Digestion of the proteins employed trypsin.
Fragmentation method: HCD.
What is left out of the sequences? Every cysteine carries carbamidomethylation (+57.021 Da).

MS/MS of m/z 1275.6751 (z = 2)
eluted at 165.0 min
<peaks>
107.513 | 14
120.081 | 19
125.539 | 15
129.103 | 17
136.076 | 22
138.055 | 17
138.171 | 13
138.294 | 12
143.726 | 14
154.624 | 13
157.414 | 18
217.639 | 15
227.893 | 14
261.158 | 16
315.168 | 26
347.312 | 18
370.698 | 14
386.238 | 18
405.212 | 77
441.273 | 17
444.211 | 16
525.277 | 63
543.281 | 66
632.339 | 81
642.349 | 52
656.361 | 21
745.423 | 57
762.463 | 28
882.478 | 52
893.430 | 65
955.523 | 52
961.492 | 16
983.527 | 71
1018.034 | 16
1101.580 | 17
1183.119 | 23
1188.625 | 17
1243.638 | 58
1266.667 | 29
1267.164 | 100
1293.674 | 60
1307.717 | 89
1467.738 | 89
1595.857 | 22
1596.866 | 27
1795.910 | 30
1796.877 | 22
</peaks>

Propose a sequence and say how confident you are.
VSGGLEVLAEKCPNLTHLNLSGNK, 99%

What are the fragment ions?
1267.164: precursor-NH3++, 1307.717: y12, 1467.738: y13, 632.339: y6, 405.212: y4, 983.527: y9, 543.281: b6, 525.277: b6-H2O, 1243.638: b12, 745.423: y7, 642.349: b7, 882.478: y8, 955.523: b10, 1795.910: y16, 1266.667: precursor-H2O++, 1596.866: y14 13C, 315.168: int. NLS, 1595.857: y14, 129.103: y1-H2O, 261.158: y2

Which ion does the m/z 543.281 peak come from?
The peak at m/z 543.281 is the ion b6, which here means the first 6 residues (VSGGLE), charge 1+.